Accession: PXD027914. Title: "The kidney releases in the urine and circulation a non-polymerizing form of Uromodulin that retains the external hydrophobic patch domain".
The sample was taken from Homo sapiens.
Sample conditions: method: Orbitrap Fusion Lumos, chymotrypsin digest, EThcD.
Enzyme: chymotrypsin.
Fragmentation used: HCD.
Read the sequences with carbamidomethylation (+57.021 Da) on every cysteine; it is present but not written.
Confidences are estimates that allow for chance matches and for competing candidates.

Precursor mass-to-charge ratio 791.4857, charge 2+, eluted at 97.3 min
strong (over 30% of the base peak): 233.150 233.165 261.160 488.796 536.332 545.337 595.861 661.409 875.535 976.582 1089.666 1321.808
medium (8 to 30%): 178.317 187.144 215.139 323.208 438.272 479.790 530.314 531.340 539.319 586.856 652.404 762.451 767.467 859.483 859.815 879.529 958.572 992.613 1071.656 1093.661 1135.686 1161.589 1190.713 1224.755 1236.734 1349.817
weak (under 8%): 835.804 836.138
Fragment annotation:
y2 233.150
y11 1224.755
y12 1321.808
y12^2+ 661.409
b2 261.160
b10 1135.686
b11 1236.734
b12 1349.817
y2-18 215.139
y12-18^2+ 652.404
a2 233.165
internal PPK 323.208
Candidates:
1. IFPPKPKDVLTITL (fairly high)
Precursor mass error: +1.7 ppm
Measured neutral mass: 1580.957 Da
Order not fixed by the main ion series: I1-F2, P4-L10, T13-L14